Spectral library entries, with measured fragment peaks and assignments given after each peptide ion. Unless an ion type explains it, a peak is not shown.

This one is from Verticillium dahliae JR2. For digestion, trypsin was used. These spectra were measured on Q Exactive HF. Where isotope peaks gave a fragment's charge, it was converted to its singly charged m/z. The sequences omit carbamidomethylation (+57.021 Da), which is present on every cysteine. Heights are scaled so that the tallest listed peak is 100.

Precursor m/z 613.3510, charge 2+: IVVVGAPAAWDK
1112.6072 1 <y11>; 1013.5439 45 <y10>; 914.4734 45 <y9>; 815.4061 79 <y8>; 758.3839 14 <y7>; 687.3478 76 <y6>; 590.2930 2 <y5>; 541.2404 14 <int. PAAWD>
519.2552 12 <y4>; 448.2203 23 <y3>; 426.2122 6 <int. PAAW>; 355.2336 1 <int. VVVG>; 327.2023 5 <int. VVGA>; 312.2285 33 <b3>; 297.1551 2 <int. GAPA>; 262.1396 6 <y2>
256.1644 10 <int. VVG>; 244.1313 1 <y2-H2O>; 240.1344 12 <int. APA>; 228.1341 2 <int. VGA>; 226.1190 1 <int. GAP>; 213.1601 100 <b2>; 199.1445 10 <int. VV>; 185.1652 80 <a2>
171.1494 25 <int. VV-CO>; 169.0972 5 <int. AP>; 159.0917 1 <immonium W>; 147.1132 5 <y1>; 141.1028 2 <int. AP-CO>; 130.0859 2 <y1-NH3>; 129.1022 5 <y1-H2O>; 86.0971 39 <immonium L/I>
Conf.: 0.99

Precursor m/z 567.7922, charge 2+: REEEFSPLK
1134.5804 100 <p>; 988.4758 15 <b8>; 960.4797 18 <y8-H2O>; 778.3391 45 <b6>; 760.3273 23 <b6-H2O>; 750.3404 9 <a6>; 691.3046 11 <b5>; 663.3080 1 <a5>
558.7918 4 <p-H2O²⁺>; 544.2385 9 <b4>; 516.2460 1 <a4>; 444.2841 2 <y4>; 415.1961 3 <b3>; 389.6726 2 <b6²⁺>; 380.6659 7 <b6-H2O²⁺>; 357.2497 15 <y3>
339.2401 1 <y3-H2O>; 286.1471 1 <b2>; 260.1974 3 <y2>; 211.1442 6 <int. PL>; 185.0929 1 <int. SP>; 183.1493 7 <int. PL-CO>; 147.1131 23 <y1>; 130.0868 14 <y1-NH3>
129.1026 26 <y1-H2O>; 120.0811 4 <immonium F>; 86.0970 5 <immonium L/I>; 84.0814 19 <immonium K-NH3>
Conf.: 0.99